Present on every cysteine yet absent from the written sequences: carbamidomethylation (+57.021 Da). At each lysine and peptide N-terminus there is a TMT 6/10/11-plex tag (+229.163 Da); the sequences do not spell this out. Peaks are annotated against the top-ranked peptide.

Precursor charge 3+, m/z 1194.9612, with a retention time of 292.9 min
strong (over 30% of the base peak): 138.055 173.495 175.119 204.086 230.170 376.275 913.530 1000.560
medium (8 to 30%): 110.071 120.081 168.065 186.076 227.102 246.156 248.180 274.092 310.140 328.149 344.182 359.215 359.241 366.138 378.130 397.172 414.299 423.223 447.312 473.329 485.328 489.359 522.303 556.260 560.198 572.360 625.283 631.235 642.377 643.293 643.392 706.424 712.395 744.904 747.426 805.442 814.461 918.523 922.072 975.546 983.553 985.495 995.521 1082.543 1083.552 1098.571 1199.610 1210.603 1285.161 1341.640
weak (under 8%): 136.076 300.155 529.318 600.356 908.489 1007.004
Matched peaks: 136.076 is immonium Y, 230.170 is tag ion, 359.241 is y(4)(2+), 376.275 is y(1), 489.359 is y(2), 642.377 is b(4), 805.442 is b(5), 918.523 is b(6), 975.546 is b(7)
Ranked matches:
  ANLNYIGLDGNIGCLVNGAGLAM(ox)ATM(ox)DIIK (confidence 60%)
Neutral mass: 3581.862 Da

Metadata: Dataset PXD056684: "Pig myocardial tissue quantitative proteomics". organism=Sus scrofa domesticus. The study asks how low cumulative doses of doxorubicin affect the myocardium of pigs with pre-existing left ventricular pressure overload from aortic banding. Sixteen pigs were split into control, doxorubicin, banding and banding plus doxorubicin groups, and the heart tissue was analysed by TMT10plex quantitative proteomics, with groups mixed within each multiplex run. The sample: strain: Large White; material: myocardial tissue. Protease: trypsin. Mass spectrometer: Orbitrap Fusion. Fragmentation method: HCD.